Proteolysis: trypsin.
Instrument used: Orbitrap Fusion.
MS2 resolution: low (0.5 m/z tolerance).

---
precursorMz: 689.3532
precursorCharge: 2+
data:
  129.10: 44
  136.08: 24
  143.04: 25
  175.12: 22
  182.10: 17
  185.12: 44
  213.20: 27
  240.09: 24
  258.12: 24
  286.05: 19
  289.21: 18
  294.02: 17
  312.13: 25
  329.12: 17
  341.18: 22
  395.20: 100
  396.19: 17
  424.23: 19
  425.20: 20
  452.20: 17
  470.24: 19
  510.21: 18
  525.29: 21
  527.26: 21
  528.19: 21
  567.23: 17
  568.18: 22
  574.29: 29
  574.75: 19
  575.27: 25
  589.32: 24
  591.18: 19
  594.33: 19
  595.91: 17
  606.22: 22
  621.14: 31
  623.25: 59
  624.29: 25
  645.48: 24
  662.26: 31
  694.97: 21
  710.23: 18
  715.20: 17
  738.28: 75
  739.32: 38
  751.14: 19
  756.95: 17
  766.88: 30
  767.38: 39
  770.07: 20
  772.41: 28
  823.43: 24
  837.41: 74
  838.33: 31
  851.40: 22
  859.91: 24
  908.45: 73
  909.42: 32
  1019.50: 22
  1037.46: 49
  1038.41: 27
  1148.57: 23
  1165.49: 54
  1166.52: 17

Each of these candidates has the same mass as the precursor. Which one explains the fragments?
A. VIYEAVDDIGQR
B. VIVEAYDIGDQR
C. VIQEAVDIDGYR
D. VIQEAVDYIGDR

Select C (VIQEAVDIDGYR).

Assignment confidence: 0.99
Fragment matches:
| m/z | ion |
|---|---|
| 136.08 | Y immonium |
| 175.12 | y1 |
| 185.12 | a2 |
| 213.20 | b2 |
| 341.18 | b3 |
| 395.20 | y3 |
| 396.19 | y3 iso1 |
| 452.20 | b4-H2O |
| 470.24 | b4 |
| 510.21 | y4 |
| 623.25 | y5 |
| 624.29 | y5 iso1 |
| 738.28 | y6 |
| 739.32 | y6 iso1 |
| 837.41 | y7 |
| 838.33 | y7 iso1 |
| 851.40 | b8-NH3 |
| 908.45 | y8 |
| 909.42 | y8 iso1 |
| 1019.50 | y9-H2O |
| 1037.46 | y9 |
| 1038.41 | y9 iso1 |
| 1165.49 | y10 |
| 1166.52 | y10 iso1 |